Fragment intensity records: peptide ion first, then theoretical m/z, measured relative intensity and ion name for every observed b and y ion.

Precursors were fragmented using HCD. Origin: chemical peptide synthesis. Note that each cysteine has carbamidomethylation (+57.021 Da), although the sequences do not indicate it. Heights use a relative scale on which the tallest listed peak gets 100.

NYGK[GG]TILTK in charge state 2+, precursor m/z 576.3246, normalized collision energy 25
ion at 147.1128, 9 [y1]
ion at 248.1605, 16 [y2]
ion at 278.1135, 24 [b2]
ion at 335.1350, 3 [b3]
ion at 361.2445, 12 [y3]
ion at 437.7715, 7 [y7^2]
ion at 474.3286, 5 [y4]
ion at 519.3031, 49 [y8^2]
ion at 575.3763, 19 [y5]
ion at 577.2729, 6 [b4]
ion at 678.3206, 2 [b5]
ion at 791.4046, 4 [b6]
ion at 817.5142, 11 [y6]
ion at 874.5356, 100 [y7]
ion at 904.4887, 8 [b7]
ion at 1005.5364, 5 [b8]
ion at 1037.5990, 4 [y8]

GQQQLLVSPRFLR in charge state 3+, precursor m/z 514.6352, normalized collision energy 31
ion at 175.1190, 5 [y1]
ion at 186.0873, 25 [b2]
ion at 314.1459, 5 [b3]
ion at 344.7163, 2 [y5^2]
ion at 388.2323, 25 [y6^2]
ion at 437.7665, 23 [y7^2]
ion at 442.2045, 1 [b4]
ion at 494.3085, 44 [y8^2]
ion at 550.8506, 51 [y9^2]
ion at 614.8799, 60 [y10^2]
ion at 678.9092, 100 [y11^2]
ion at 874.5258, 1 [y7]

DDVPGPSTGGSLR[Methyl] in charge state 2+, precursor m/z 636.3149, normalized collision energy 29
ion at 231.0612, 5 [b2]
ion at 330.1296, 3 [b3]
ion at 394.7167, 17 [y8^2]
ion at 423.2274, 4 [y9^2]
ion at 471.7538, 100 [y10^2]
ion at 503.2936, 5 [y5]
ion at 521.2880, 4 [y11^2]
ion at 604.3413, 4 [y6]
ion at 691.3734, 2 [y7]
ion at 788.4261, 7 [y8]
ion at 845.4476, 10 [y9]
ion at 942.5003, 25 [y10]

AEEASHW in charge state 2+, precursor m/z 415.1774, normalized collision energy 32
ion at 201.0870, 91 [b2]
ion at 205.0972, 14 [y1]
ion at 250.6162, 4 [y4^2]
ion at 330.1296, 8 [b3]
ion at 342.1561, 100 [y2]
ion at 429.1881, 51 [y3]
ion at 500.2252, 56 [y4]
ion at 629.2678, 69 [y5]
ion at 758.3104, 12 [y6]

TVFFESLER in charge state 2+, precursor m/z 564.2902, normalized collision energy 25
ion at 175.1190, 3 [y1]
ion at 201.1234, 60 [b2]
ion at 304.1616, 2 [y2]
ion at 348.1918, 12 [b3]
ion at 390.6980, 1 [y6^2]
ion at 417.2456, 2 [y3]
ion at 464.2322, 26 [y7^2]
ion at 495.2602, 1 [b4]
ion at 504.2776, 14 [y4]
ion at 633.3203, 29 [y5]
ion at 780.3887, 33 [y6]
ion at 927.4570, 100 [y7]

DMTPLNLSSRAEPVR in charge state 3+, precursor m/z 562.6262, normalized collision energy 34
ion at 175.1190, 44 [y1]
ion at 247.0747, 20 [b2]
ion at 274.1874, 2 [y2]
ion at 348.1224, 9 [b3]
ion at 371.2401, 12 [y3]
ion at 407.7301, 1 [y7^2]
ion at 451.2462, 5 [y8^2]
ion at 500.2827, 2 [y4]
ion at 507.7882, 7 [y9^2]
ion at 564.8096, 30 [y10^2]
ion at 571.3198, 5 [y5]
ion at 621.3517, 25 [y11^2]
ion at 669.8781, 100 [y12^2]
ion at 720.4019, 26 [y13^2]

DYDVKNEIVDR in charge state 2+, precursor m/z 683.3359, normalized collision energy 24
ion at 175.1190, 20 [y1]
ion at 394.1245, 80 [b3]
ion at 486.7773, 80 [y8^2]
ion at 544.2908, 40 [y9^2]
ion at 625.8224, 100 [y10^2]
ion at 745.3839, 80 [y6]
ion at 873.4789, 80 [y7]